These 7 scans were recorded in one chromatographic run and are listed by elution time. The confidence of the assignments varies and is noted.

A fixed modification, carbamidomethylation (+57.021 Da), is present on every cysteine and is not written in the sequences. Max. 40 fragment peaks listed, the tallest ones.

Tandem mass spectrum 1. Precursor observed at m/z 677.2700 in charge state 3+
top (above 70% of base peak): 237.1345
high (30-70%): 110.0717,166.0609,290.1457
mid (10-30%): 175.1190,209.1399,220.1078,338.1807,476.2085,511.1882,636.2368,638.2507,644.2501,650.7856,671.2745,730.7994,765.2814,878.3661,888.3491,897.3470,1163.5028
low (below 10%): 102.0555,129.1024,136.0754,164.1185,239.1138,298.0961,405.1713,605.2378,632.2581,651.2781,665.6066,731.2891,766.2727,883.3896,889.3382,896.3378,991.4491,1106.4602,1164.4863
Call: [Acetyl]-HTECCHGDLLECADDR (prob. 99%)
Backbone bonds with an ion: 11 of 15 | Protein match: Albumin (ALB, P02768)
Peak labels: y2 = 290.1457; H immonium = 110.0717; y6 = 765.2814; y1 = 175.1190; y5 = 636.2368; y4 = 476.2085; y11^2 = 650.7856; y10 = 1163.5028; y7 = 878.3661; y12^2 = 730.7994; y8 = 991.4491; y3 = 405.1713; internal-CH = 298.0961; E immonium = 102.0555

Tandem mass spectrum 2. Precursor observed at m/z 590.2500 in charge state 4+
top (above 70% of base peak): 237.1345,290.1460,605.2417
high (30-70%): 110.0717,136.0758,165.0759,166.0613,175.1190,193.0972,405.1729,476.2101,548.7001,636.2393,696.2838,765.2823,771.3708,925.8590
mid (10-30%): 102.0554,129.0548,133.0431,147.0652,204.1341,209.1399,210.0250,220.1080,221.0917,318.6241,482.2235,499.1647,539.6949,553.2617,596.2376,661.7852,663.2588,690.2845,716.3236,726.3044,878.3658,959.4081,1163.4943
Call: [Acetyl]-TKVHTECCHGDLLECADDR (prob. 90%)
Backbone bonds with an ion: 11 of 18 | Protein match: Albumin (ALB, P02768)
Peak labels: y2 = 290.1460; y5 = 636.2393; y4 = 476.2101; y3 = 405.1729; y1 = 175.1190; y15^2 = 925.8590; y6 = 765.2823; H immonium = 110.0717; y17^3 = 696.2838; E immonium = 102.0554; C(cam) immonium = 133.0431; y16^3 = 663.2588; b17^3 = 690.2845; y5^2 = 318.6241; y7 = 878.3658; y10 = 1163.4943

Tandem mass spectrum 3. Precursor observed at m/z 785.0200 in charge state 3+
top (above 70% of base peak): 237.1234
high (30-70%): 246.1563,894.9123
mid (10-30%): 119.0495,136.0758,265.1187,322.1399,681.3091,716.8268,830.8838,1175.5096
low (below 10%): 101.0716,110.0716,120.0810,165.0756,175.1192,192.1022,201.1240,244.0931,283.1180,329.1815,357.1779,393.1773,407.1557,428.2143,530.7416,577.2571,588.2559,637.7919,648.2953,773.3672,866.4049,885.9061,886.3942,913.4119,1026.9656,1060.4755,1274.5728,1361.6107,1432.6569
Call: [Carbamyl]-Q[Deamidated]KTYGADLASVDFQHASEDAR (prob. 65%); alternatively [Carbamyl]-QKTYGADLASVDFQHASEDAR at M+1 (prob. 15%); alternatively Q[Deamidated]K[Carbamyl]TYGADLASVDFQHASEDAR (prob. 10%)
Protein match: Leukocyte elastase inhibitor (SERPINB1, P30740)
Peak labels, assuming the first: internal-TY-28 = 237.1234; y17^2 = 894.9123; y2 = 246.1563; internal-TY = 265.1187; y13^2 = 716.8268; y12^2 = 681.3091; internal-TYG = 322.1399; Y immonium = 136.0758; y15^2 = 830.8838; y10 = 1175.5096; y6 = 648.2953; y14^2 = 773.3672; y12 = 1361.6107; internal-GAD = 244.0931; y19^2 = 1026.9656; y5 = 577.2571; y8 = 913.4119; y9 = 1060.4755; y11 = 1274.5728; y13 = 1432.6569; y10^2 = 588.2559; Q immonium = 101.0716; y11^2 = 637.7919; y16^2 = 866.4049; y7^2 = 393.1773; y1 = 175.1192; F immonium = 120.0810; internal-GADL = 357.1779; y17-17^2 = 886.3942; y17-18^2 = 885.9061; y9^2 = 530.7416; internal-YGAD = 407.1557; H immonium = 110.0716

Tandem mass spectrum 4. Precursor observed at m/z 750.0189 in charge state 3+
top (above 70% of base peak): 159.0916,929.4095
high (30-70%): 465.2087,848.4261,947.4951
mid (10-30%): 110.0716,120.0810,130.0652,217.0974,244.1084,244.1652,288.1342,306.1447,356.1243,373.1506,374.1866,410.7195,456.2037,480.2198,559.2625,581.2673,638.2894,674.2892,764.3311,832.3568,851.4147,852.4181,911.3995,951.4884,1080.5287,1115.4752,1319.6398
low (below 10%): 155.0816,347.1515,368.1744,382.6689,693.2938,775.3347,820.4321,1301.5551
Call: VDHQTGPIVWGEPGTN[Deamidated]GQHAF (prob. 99%)
Backbone bonds with an ion: 13 of 20 | Protein match: Glucose-6-phosphate isomerase (GPI, P06744)
Peak labels: y9 = 929.4095; W immonium = 159.0916; y9^2 = 465.2087; b9 = 947.4951; b8 = 848.4261; y11 = 1115.4752; internal-WGE = 373.1506; internal-WG = 244.1084; b6 = 638.2894; y6 = 674.2892; y8 = 832.3568; y5 = 559.2625; F immonium = 120.0810; b5 = 581.2673; b12 = 1319.6398; b4 = 480.2198; y9-18^2 = 456.2037; H immonium = 110.0716; y9-18 = 911.3995; y3 = 374.1866; a8 = 820.4321; y12 = 1301.5551; internal-GP = 155.0816; b7^2 = 368.1744; y7 = 775.3347

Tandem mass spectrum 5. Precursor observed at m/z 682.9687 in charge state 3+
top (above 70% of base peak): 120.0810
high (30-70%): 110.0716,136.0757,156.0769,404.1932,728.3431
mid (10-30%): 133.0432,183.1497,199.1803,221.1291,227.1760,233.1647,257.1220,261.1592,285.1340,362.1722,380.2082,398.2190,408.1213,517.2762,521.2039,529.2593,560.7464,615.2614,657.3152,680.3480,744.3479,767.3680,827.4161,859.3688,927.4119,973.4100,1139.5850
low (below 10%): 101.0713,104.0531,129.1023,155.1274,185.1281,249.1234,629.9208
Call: HFLMQSDNFCSYIFTH (prob. 99%)
Backbone bonds with an ion: 14 of 15 | Protein match: Guanylate-binding protein 4 (GBP4, Q96PP9)
Peak labels: F immonium = 120.0810; Y immonium = 136.0757; y1 = 156.0769; H immonium = 110.0716; y3 = 404.1932; y6 = 767.3680; b8 = 973.4100; y2 = 257.1220; b5 = 657.3152; b2 = 285.1340; b3 = 398.2190; b4 = 529.2593; y7 = 927.4119; b3-18 = 380.2082; y4 = 517.2762; b9^2 = 560.7464; y5 = 680.3480; internal-FL-28 = 233.1647; C(cam) immonium = 133.0432; internal-FT-28 = 221.1291; b7 = 859.3688; internal-FL = 261.1592; b6 = 744.3479; Q immonium = 101.0713; M immonium = 104.0531; internal-FT = 249.1234

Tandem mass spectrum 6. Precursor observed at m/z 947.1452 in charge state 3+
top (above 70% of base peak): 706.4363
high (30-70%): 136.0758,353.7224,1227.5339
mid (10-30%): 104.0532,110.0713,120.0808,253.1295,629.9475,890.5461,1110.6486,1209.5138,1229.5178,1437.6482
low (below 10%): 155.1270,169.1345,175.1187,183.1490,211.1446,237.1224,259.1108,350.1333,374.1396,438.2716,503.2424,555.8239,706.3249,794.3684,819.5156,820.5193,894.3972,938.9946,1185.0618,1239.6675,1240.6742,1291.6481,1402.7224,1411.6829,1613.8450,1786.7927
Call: VM[Oxidation]DSGDGVTHIVPIYEGYALPHAILR (prob. 90%)
Backbone bonds with an ion: 7 of 25 | Protein match: Beta-actin-like protein 2 (ACTBL2, Q562R1)
Peak labels: y6 = 706.4363; Y immonium = 136.0758; y6^2 = 353.7224; y10 = 1110.6486; y8 = 890.5461; M immonium = 104.0532; H immonium = 110.0713; internal-YEG = 350.1333; y11 M+1 = 1240.6742; internal-PI-28 = 183.1490; y11 = 1239.6675; y7 = 819.5156; internal-PI = 211.1446; y12 = 1402.7224; y10^2 = 555.8239; y1 = 175.1187

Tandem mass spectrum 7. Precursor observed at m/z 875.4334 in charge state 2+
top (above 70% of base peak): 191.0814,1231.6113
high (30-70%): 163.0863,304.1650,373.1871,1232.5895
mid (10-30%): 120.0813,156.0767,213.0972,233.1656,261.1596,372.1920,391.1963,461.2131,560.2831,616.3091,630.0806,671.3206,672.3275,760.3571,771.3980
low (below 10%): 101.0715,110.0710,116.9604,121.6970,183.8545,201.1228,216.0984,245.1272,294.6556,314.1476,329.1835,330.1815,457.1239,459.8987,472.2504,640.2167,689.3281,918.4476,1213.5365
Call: [Carbamyl]-FLSQPFQVAEVFTGH (prob. 99%)
Backbone bonds with an ion: 12 of 14 | Protein match: ATP synthase F(1) complex subunit beta, mitochondrial (ATP5F1B, P06576)
Peak labels: b1 = 191.0814; y11 = 1231.6113; b2 = 304.1650; a1 = 163.0863; b3-18 = 373.1871; b5 = 616.3091; F immonium = 120.0813; y1 = 156.0767; y7 = 760.3571; y2 = 213.0972; b3 = 391.1963; y5 = 560.2831; y14-18^2 = 771.3980; y6-18 = 671.3206; y4 = 461.2131; y6 = 689.3281; Q immonium = 101.0715; y3 = 314.1476; internal-PF = 245.1272; H immonium = 110.0710; internal-SQ = 216.0984; internal-LSQ = 329.1835; internal-LS = 201.1228

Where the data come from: The sample was obtained from Homo sapiens. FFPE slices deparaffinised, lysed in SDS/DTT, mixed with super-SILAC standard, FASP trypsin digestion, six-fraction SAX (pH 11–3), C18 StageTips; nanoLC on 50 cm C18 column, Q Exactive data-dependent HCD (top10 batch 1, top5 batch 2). The sample: material: formalin-fixed paraffin-embedded tumor tissue; clinical group: diffuse large B-cell lymphoma; mixed: patient tumor and super-SILAC cell line standard; extract: tryptic peptides, strong anion exchange fractionation. Method used for fragmentation: HCD.